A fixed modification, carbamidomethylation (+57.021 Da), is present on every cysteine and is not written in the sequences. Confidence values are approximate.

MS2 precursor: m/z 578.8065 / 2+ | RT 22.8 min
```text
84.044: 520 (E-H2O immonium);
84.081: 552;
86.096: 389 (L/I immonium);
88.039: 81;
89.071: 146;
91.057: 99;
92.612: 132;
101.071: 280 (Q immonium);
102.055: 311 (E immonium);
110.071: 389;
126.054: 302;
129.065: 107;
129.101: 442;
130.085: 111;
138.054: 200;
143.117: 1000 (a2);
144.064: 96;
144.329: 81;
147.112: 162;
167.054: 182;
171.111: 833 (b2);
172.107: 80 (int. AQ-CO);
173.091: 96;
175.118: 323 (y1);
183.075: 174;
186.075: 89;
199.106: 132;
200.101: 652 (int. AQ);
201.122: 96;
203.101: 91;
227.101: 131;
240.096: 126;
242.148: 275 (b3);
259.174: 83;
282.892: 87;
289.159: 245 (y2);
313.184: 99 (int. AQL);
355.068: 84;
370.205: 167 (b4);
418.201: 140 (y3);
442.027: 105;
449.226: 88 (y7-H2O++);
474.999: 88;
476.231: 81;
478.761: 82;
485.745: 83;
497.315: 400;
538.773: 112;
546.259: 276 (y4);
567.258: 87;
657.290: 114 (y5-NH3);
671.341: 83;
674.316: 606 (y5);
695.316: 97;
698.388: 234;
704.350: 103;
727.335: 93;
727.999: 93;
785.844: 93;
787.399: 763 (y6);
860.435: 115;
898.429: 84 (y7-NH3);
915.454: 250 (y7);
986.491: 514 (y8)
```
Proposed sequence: AVAQLQQENR, high, 99%
Modified residues: none | Calculated mass: 1155.5996 Da | Backbone bonds with an ion: 8 of 9 | Source protein: Smoothelin, like (SMTNL2, A0A671U6C7) | Location: 71-80 | Observed mass: 1155.598 Da

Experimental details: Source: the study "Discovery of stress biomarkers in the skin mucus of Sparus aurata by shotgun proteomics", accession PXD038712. Sample organism: Sparus aurata. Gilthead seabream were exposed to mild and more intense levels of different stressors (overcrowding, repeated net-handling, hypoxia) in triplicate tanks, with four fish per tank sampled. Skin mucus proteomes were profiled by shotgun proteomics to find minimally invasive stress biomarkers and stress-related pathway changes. Conditions of this sample: material: skin mucus; treatment: repeated net-handling. The peptides come from proteins digested with trypsin. Acquired on Q Exactive.